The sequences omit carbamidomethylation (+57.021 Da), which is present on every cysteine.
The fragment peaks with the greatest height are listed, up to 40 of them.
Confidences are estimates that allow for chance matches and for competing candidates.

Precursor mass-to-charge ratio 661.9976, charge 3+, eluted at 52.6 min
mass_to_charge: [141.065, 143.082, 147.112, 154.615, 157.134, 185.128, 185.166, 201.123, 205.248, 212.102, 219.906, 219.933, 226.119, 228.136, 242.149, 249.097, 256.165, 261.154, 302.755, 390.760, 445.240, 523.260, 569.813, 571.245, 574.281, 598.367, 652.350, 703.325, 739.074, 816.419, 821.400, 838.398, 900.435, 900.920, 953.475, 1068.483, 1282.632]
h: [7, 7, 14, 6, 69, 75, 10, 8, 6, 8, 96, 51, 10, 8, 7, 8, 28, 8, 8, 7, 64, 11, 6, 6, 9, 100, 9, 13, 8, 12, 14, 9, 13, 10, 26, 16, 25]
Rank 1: LAAANNFTIDHLEEPSNK [99%]
Theoretical neutral mass: 1982.9698 Da
Error: +0.6 ppm
Share of listed intensity explained: 48%
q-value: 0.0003
Taxon: Drosophila melanogaster
Neutral mass: 1982.971 Da
Termini: one end was not made by the enzyme
Peak assignments:
147.112,y_1
261.154,y_2
445.240,y_4
574.281,y_5
703.325,y_6
816.419,y_7
953.475,y_8
1068.483,y_9
1282.632,y_11
900.435,y_16++
185.128,b_2
256.165,b_3
157.134,a_2
143.082,internal AA

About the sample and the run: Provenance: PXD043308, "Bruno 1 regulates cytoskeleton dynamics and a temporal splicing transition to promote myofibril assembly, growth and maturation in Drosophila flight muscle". Species of origin: Drosophila melanogaster. Experimental condition: material: flight muscle. The peptides come from proteins digested with trypsin. The measurements used Q Exactive HF as the mass spectrometer and HCD for fragmentation.